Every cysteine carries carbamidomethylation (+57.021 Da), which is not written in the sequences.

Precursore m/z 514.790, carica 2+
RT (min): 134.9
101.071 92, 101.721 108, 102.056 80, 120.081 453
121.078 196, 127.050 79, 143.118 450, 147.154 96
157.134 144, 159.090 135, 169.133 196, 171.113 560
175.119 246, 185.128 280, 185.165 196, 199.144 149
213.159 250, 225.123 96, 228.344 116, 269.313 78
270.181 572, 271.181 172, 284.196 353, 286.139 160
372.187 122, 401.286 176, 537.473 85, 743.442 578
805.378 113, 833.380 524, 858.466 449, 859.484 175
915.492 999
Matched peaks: 175.119 y1 +R, 401.286 y3 +IL, 743.442 y7, 858.466 y8 +D, 915.492 y9 +G, 171.113 b2 +LG, 286.139 b3 +D, 143.118 a2
Peptide call: LGDGGLDILR, 99%
Modifications: none
Bond coverage: 5 of 9
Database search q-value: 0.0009
Organism: Physcomitrium patens

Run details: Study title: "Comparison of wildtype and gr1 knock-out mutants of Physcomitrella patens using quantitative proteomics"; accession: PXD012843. Species of origin: Physcomitrium patens. 15N metabolic labelling of protonema, mill homogenisation, SDS extraction, FASP tryptic digestion; nanoLC C18 50 cm gradient on Q Exactive Plus, positive mode, top-12 HCD data-dependent acquisition. Experimental condition: material: protonema; treatment: high light; time: 1 h; mixed genotypes: wild type background (plastid roGFP2 sensor line) and gr1 knockout. Cleavage enzyme: trypsin. The experiment used HCD for fragmentation.